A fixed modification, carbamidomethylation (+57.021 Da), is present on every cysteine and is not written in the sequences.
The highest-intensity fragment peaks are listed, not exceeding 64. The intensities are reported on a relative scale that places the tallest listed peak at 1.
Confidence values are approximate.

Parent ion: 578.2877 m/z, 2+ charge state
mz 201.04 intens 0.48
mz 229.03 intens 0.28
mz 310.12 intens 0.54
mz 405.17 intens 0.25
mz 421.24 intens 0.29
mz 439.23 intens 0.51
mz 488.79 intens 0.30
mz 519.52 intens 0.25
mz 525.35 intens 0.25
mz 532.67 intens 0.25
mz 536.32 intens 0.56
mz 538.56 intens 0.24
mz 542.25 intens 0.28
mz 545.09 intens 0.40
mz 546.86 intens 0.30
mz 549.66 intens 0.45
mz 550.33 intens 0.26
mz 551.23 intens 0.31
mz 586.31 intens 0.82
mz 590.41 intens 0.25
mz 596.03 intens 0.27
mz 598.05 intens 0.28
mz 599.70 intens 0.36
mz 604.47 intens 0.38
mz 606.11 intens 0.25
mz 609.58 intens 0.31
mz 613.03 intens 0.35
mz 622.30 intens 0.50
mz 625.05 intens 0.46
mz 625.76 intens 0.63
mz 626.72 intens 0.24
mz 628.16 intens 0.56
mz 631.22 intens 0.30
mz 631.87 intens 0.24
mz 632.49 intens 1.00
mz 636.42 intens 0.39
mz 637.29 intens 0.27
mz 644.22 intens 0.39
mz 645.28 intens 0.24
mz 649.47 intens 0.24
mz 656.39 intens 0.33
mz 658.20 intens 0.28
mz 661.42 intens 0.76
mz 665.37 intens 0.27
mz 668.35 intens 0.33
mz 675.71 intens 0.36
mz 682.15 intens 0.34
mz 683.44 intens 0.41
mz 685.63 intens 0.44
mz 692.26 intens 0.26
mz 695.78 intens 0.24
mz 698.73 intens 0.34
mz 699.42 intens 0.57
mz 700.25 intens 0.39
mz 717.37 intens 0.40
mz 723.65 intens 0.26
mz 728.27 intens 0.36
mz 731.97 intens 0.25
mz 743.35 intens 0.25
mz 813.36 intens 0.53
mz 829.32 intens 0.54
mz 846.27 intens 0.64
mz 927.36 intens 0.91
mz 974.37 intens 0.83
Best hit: DLNNLFEKY
Certainty: firm, 99%
Could also be: none
Elemental formula: C53H78N12O17
Calculated mass: 1154.5608 Da
Intensity explained: 28%
Source protein: DnaJ-related protein spj1 (spj1, O94625)
Location: 366-374
Observed mass: 1154.561 Da
Order not shown by the fragments: D1-L2
Peak assignments: 201.04 = a2 | 229.03 = b2 | 310.12 = y2 | 421.24 = y3-H2O | 439.23 = y3 | 542.25 = a5 | 586.31 = y4 | 699.42 = y5 | 717.37 = b6 | 813.36 = y6 | 846.27 = b7 | 927.36 = y7 | 974.37 = b8

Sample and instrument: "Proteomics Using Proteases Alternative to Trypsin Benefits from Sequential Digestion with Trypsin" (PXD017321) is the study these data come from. Sampled organism(s): Schizosaccharomyces pombe OY26. Sample details: strain: oy26; material: whole cell lysate; extract: in-gel digest with AspN. Proteolysis was carried out with Asp-N. Spectra were acquired by CID fragmentation; the instrument was LTQ Orbitrap Elite. The fragment scans are low resolution (about ±0.5 m/z).